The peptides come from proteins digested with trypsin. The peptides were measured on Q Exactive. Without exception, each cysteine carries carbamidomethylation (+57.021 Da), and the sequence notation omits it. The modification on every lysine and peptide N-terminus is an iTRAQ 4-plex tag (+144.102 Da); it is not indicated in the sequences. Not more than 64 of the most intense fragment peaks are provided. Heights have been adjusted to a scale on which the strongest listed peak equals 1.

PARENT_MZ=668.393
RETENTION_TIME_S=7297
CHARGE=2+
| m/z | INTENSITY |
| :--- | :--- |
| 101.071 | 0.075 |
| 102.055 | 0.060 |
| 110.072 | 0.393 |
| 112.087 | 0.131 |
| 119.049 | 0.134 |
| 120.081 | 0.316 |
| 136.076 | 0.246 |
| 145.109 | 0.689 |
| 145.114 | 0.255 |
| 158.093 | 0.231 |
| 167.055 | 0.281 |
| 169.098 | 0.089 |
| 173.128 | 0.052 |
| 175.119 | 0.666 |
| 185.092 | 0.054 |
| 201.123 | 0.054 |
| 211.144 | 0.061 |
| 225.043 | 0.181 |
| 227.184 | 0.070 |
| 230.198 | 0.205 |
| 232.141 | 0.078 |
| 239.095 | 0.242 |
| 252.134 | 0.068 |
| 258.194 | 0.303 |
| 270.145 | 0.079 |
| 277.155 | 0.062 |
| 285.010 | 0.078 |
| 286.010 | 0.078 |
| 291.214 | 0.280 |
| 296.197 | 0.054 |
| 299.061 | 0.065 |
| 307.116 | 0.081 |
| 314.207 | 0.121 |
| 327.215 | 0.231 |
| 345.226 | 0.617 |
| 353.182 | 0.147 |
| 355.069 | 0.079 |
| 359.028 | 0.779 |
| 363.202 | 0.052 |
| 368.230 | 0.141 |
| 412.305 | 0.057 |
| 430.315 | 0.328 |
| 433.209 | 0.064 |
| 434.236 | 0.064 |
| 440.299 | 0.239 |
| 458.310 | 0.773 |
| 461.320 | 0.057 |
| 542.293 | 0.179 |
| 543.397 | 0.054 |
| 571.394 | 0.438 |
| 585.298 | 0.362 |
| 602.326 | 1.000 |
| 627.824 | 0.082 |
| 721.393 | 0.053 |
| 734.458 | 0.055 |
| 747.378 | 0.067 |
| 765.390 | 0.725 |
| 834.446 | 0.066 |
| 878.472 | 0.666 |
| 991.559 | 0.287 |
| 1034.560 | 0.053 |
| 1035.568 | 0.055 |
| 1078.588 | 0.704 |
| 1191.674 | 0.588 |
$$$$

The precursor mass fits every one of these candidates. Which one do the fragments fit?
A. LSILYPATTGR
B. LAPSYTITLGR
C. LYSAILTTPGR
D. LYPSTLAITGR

The answer is LSILYPATTGR, option A. Matched b and y ions per candidate: 13 for A, 6 for B, 4 for C and 4 for D.

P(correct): 99%
Ion assignments:
m/z 602.326: y6
m/z 458.310: b3
m/z 765.390: y7
m/z 1078.588: y10
m/z 145.109: intact tag
m/z 175.119: y1
m/z 878.472: y8
m/z 345.226: b2
m/z 571.394: b4
m/z 585.298: y6-NH3
m/z 430.315: a3
m/z 258.194: b1
m/z 991.559: y9
m/z 136.076: Imm-Y
m/z 440.299: b3-H2O
m/z 327.215: b2-H2O
m/z 158.093: y1-NH3
m/z 230.198: a1
m/z 112.087: Imm-R-NH3
m/z 314.207: internal-SIL
m/z 169.098: internal-PA
m/z 270.145: internal-PAT
m/z 232.141: y2
m/z 252.134: internal-PAT-H2O
m/z 747.378: y7-H2O
m/z 433.209: internal-YPAT
m/z 434.236: y4
m/z 277.155: internal-LY
m/z 734.458: b5
m/z 543.397: a4
m/z 296.197: internal-SIL-H2O
m/z 201.123: internal-SI
m/z 173.128: internal-SI-CO